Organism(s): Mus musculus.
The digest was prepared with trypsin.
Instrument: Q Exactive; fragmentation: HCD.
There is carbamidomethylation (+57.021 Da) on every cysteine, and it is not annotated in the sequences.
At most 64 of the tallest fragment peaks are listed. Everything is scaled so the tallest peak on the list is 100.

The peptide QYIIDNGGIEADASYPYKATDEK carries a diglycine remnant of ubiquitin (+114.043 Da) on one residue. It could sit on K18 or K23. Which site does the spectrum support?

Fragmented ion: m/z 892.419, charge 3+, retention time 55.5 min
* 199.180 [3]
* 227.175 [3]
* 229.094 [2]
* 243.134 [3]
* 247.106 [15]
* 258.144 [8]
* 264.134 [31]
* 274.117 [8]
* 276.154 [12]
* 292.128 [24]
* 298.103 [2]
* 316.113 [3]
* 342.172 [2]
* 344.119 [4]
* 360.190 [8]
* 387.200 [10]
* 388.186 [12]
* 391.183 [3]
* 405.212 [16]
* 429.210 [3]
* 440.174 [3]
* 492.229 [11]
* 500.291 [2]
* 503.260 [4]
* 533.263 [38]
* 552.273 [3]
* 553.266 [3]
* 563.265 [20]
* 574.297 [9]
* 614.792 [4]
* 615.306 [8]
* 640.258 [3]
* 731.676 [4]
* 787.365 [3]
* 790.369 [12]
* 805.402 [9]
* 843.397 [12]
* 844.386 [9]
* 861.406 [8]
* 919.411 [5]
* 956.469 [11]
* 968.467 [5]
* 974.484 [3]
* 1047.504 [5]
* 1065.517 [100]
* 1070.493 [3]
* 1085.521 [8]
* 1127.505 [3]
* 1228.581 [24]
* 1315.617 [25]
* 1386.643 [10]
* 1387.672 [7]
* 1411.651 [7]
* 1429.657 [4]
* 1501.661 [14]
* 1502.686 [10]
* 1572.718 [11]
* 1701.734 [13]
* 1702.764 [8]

The site is K18: QYIIDNGGIEADASYPYK[+114.0429]ATDEK. Take y2 at 276.154, y4 at 492.229 and y5 at 563.265: this evidence fits K18 and not K23.

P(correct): 99%
Fragment assignments: 276.154 is y2, 391.183 is y3, 492.229 is y4, 563.265 is y5, 805.402 is y6, 968.467 is y7, 1065.517 is y8, 533.263 is y8^2+, 1228.581 is y9, 614.792 is y9^2+, 1315.617 is y10, 1386.643 is y11, 1501.661 is y12, 1572.718 is y13, 1701.734 is y14, 292.128 is b2, 405.212 is b3, 861.406 is b8, 974.484 is b9, 258.144 is y2-H2O, 1047.504 is y8-H2O, 1127.505 is y20-NH3^2+, 274.117 is b2-H2O, 387.200 is b3-H2O, 388.186 is b3-NH3, 500.291 is b4-H2O, 615.306 is b5-H2O, 787.365 is b7-NH3, 843.397 is b8-H2O, 844.386 is b8-NH3, 956.469 is b9-H2O, 1085.521 is b10-H2O, 1429.657 is b14-H2O, 264.134 is a2, 199.180 is II-CO internal, 227.175 is II internal, 229.094 is NGG internal, 243.134 is IE internal, 298.103 is EAD-H2O internal, 316.113 is EAD internal, 344.119 is DNGG internal, 503.260 is PYK[+114.0429] internal, 574.297 is PYK[+114.0429]A internal, 790.369 is PYK[+114.0429]ATD internal